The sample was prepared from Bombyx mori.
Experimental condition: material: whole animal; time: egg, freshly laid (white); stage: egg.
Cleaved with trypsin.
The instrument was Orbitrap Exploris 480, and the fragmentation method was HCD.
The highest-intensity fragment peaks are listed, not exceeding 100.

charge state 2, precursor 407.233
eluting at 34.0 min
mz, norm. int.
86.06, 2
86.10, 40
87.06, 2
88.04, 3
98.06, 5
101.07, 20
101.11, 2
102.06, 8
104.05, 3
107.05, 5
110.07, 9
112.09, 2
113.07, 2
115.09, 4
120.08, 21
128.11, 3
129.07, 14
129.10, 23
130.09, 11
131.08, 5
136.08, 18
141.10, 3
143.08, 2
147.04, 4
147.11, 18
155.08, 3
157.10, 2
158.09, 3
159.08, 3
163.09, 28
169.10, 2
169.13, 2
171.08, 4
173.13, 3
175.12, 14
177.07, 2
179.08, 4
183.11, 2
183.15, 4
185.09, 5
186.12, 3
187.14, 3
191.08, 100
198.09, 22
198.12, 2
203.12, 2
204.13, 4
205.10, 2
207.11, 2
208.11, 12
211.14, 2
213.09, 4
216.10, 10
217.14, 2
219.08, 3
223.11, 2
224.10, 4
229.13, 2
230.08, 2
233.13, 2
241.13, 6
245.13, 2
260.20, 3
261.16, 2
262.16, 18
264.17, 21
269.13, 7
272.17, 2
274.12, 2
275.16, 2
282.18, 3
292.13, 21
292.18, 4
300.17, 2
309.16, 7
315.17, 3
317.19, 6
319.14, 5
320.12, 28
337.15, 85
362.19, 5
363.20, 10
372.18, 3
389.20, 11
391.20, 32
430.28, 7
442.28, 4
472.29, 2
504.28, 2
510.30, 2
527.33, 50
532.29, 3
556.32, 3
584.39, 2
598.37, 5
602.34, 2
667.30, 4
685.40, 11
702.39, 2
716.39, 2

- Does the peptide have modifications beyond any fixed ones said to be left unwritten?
  Nope.

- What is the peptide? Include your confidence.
  * GASAPLAAR: 0.99

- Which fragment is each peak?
  527.33	y5
86.10	immonium L/I
198.09	b3-H2O
264.17	y5++
101.07	a2
175.12	y1
129.07	b2
685.40	y7
216.10	b3
430.28	y4
269.13	b4-H2O
317.19	y3
598.37	y6
282.18	internal APL
158.09	y1-NH3
510.30	y5-NH3
112.09	immonium R-NH3
229.13	y2-NH3
300.17	y3-NH3

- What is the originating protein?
  Rap-GAP domain-containing protein (A0A8R2M2V0), residues 22 to 30; it is shared, with other genes numbering 5.

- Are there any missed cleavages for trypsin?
  The peptide contains none.

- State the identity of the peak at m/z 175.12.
  Ion: y1. m/z: 175.12. Corresponds to the last residue (R), charge 1+.